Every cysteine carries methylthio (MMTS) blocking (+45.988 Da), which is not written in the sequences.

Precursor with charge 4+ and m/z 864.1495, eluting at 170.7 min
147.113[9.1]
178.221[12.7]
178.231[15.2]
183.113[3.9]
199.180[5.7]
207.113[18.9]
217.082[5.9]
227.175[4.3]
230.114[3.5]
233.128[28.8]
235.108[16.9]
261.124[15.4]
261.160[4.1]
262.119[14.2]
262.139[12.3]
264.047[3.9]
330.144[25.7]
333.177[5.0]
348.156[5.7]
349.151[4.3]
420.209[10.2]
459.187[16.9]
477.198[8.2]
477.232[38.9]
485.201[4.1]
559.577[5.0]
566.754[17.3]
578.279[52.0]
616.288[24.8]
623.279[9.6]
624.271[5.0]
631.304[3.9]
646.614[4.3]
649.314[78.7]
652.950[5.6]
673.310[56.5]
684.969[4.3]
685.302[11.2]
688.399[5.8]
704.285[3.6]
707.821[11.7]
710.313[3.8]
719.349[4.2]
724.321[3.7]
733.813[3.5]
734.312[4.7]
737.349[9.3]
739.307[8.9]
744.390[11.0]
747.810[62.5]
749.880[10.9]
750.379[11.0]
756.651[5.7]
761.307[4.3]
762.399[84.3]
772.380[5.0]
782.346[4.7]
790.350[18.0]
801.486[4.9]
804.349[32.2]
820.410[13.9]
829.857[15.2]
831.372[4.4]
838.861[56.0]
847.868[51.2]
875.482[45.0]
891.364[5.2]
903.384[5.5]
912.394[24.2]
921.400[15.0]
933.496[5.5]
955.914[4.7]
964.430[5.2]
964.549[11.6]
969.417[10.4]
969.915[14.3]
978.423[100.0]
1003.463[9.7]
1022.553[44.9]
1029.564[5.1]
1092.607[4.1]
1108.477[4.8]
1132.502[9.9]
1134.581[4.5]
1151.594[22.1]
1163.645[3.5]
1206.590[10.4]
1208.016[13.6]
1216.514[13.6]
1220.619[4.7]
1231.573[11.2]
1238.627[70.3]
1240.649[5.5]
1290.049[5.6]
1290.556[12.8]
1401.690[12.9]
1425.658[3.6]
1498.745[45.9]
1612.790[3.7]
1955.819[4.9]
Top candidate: PSHSVDAHTAEVNCLSFNPYSEFILATGSADK
ID confidence: very strong, 99%
Molecular formula: C150H225N39O51S2
Calculated mass: 3452.5653 Da
Precursor mass error: +1.0 ppm
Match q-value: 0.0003
Protein match: Histone-binding protein RBBP4 (Rbbp4, Q60972)
Position in protein: 265-296
Taxon: Mus musculus
Stretches of unproven order: P1-D6, A7-H8, T9-A10
Annotated peaks: b18++ (978.42); y8 (762.40); y7 (649.31); y12 (1238.63); b14++ (747.81); b13++ (673.31); b16-H2O++ (838.86); y6 (578.28); b16++ (847.87); y14 (1498.75); y9 (875.48); y10 (1022.55); y5 (477.23); b15++ (804.35); internal PY-CO (233.13); internal PYS-H2O (330.14); b12++ (616.29); b17-H2O++ (912.39); y11 (1151.59); internal SF-CO (207.11); b11++ (566.75); internal SF (235.11); internal PY (261.12); b17++ (921.40); b18-NH3++ (969.92); internal FN (262.12); b22-NH3++ (1208.02); b22++ (1216.51); y13 (1401.69); b23++ isotope (1290.56); y2 (262.14); b12 (1231.57); y14++ isotope (750.38); y8-H2O (744.39); y14++ (749.88); b18-H2O++ (969.42); y4 (420.21); b11 (1132.50); b10 (1003.46); b6 (623.28); internal PYSEFI (737.35); y1 (147.11); internal PYSE (477.20); internal SE (217.08); internal IL-CO (199.18); internal PYS (348.16); b23++ (1290.05); y3 (333.18); internal PYSEF (624.27); b18 (1955.82); b20++ (1108.48); y12-H2O (1220.62); b8 (831.37); internal IL (227.18); internal SFN (349.15); b19+++ (684.97); internal FI (261.16); internal NC (264.05); y7-H2O (631.30); y15 (1612.79); y5-H2O++ (230.11)

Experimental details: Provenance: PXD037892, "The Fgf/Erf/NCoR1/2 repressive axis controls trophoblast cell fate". Sample: Mus musculus. The study asks how Fgf/Erk signalling inhibition in mouse trophoblast stem cells turns the repressor Erf into a partner of the NCoR1/2 co-repressor complex to drive differentiation. Flag-tagged Erf or Tbl1x was pulled down from nuclear extracts of PD0325901-treated cells and interactors were identified by mass spectrometry. These two runs are Tbl1x-3xFlag pull-downs after PD treatment. Sample conditions: strain: TSGFP trophoblast stem cell line; material: trophoblast stem cells; genotype: Tbl1x-3xFlag overexpression; treatment: PD0325901; dose: 3 µM; extract: anti-FLAG co-immunoprecipitation of nuclear extract, on-bead digest; method: Orbitrap Fusion Lumos. Protease for the digest: trypsin. How were the ions fragmented? By HCD.